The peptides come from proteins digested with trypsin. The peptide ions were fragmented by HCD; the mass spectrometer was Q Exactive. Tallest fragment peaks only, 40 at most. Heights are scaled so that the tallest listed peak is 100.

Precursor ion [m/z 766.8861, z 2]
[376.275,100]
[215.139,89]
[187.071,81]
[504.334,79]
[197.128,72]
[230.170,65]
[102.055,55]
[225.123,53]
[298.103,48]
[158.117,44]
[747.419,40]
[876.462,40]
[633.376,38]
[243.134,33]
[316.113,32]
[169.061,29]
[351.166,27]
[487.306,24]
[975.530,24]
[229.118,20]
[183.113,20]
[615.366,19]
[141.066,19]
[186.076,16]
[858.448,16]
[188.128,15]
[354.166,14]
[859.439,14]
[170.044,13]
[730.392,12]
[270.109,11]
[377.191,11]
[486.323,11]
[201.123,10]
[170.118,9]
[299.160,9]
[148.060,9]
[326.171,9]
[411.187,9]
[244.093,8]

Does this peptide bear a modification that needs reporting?
Yes. Modification list: a TMT 6/10/11-plex tag on K11.

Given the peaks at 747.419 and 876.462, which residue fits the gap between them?
A difference of 129.043 is observed; it matches glutamate (E), residue mass 129.043.

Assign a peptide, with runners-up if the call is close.
ELEGEVENEQK[TMT6plex] 0.99

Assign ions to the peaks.
a1 102.06
int. EG-H2O 169.06
int. EG 187.07
int. EV-CO 201.12
a2 215.14
b2-H2O 225.12
int. EV 229.12
cleaved tag 230.17
b2 243.13
int. EN 244.09
int. EGE-H2O 298.10
int. EGE 316.11
b3-H2O 354.17
y1 376.28
b4-H2O 411.19
y2-H2O 486.32
y2-NH3 487.31
y2 504.33
y3-H2O 615.37
y3 633.38
y4-NH3 730.39
y4 747.42
y5-H2O 858.45
y5-NH3 859.44
y5 876.46
y6 975.53

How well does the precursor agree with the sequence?
m/z (calc) = 766.8857; error = +0.5 ppm.